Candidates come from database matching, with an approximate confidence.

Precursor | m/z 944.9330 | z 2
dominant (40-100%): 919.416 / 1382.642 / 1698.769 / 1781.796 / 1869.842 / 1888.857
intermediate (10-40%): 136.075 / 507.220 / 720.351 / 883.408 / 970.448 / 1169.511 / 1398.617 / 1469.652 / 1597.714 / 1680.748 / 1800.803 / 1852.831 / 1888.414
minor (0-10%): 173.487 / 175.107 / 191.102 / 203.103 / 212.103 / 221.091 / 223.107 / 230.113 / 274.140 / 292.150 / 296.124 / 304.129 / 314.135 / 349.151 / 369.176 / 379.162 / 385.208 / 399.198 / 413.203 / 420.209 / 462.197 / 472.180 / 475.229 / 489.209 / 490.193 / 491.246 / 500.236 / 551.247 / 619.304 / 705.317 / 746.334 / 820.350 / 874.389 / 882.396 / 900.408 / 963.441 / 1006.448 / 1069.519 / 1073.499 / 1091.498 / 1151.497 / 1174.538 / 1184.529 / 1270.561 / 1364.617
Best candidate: GTYGQPTDVSYTQAQTTA
Match confidence: 0.99
Modified residues: none
Chemical formula: C80H121N21O32
Monoisotopic mass: 1887.8487 Da
Error: +1.5 ppm
Cleavages seen: 12 of 17
Ions assigned:
| m/z | ion |
|---|---|
| 136.08 | imm. Y |
| 175.11 | internal TT-CO |
| 191.10 | y2 |
| 203.10 | internal TT |
| 212.10 | internal TQ-H2O |
| 221.09 | internal YG |
| 230.11 | internal TQ |
| 274.14 | y3-H2O |
| 292.15 | y3 |
| 296.12 | internal PTD-H2O |
| 304.13 | b3-H2O |
| 314.14 | internal PTD |
| 349.15 | internal YGQ |
| 379.16 | b4 |
| 413.20 | internal PTDV |
| 420.21 | y4 |
| 489.21 | b5-H2O |
| 490.19 | b5-NH3 |
| 491.25 | y5 |
| 500.24 | internal PTDVS |
| 507.22 | b5 |
| 619.30 | y6 |
| 705.32 | b7 |
| 720.35 | y7 |
| 820.35 | b8 |
| 883.41 | y8 |
| 919.42 | b9 |
| 970.45 | y9 |
| 1006.45 | b10 |
| 1069.52 | y10 |
| 1151.50 | b11-H2O |
| 1169.51 | b11 |
| 1270.56 | b12 |
| 1382.64 | y13 |
| 1398.62 | b13 |
| 1469.65 | b14 |
| 1597.71 | b15 |
| 1680.75 | b16-H2O |
| 1698.77 | b16 |
| 1781.80 | b17-H2O |
| 1888.86 | prec |

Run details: The sample originates from Homo sapiens. Sample conditions: run type: fraction series; strain: SK-N-MC expressing HLA-A*02:01; material: cells; health: Ewing sarcoma; treatment: untreated; extract: HLA class I peptides (bb7.2 immunoprecipitation); fraction: 2. Digestion: none; peptides measured without protease treatment. Run on Orbitrap Fusion.